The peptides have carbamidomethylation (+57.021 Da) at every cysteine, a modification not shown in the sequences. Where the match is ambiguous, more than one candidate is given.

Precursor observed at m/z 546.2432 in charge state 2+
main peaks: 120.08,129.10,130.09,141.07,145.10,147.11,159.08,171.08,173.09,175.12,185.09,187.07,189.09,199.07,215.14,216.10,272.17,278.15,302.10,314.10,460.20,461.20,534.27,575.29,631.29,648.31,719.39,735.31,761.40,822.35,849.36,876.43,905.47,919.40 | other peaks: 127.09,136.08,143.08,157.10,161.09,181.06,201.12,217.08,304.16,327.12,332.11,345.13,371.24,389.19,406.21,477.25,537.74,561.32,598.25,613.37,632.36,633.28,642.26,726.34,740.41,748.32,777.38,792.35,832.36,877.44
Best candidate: ATPSCPAEMK
Chance of being right: 0.99
Precursor mass error: -6.3 ppm
Bonds covered: 6 of 9
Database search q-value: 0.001
Precursor neutral mass: 1090.472 Da
Stretches of unproven order: A1-T2, P6-E8
Assignments: 460.20 -> y8^2+, 147.11 -> y1, 129.10 -> y1-H2O, 919.40 -> y8, 822.35 -> y7, 278.15 -> y2, 575.29 -> y5, 145.10 -> a2, 173.09 -> b2, 735.31 -> y6, 130.09 -> y1-NH3, 389.19 -> y3-H2O, 537.74 -> prec-NH3^2+
Probably mixed in: ESDLNGAQMK, charge 2, m/z 546.75; its peaks: 217.08 -> b2, 332.11 -> b3, 406.21 -> y3, 477.25 -> y4, 534.27 -> y5, 648.31 -> y6, 761.40 -> y7, 876.43 -> y8

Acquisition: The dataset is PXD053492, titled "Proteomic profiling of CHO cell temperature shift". Sample species: Cricetulus griseus. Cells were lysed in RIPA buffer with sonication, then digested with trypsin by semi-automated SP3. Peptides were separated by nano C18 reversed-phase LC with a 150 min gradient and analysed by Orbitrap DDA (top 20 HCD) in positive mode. The protease used was trypsin. Which instrument and fragmentation? Orbitrap Eclipse and HCD.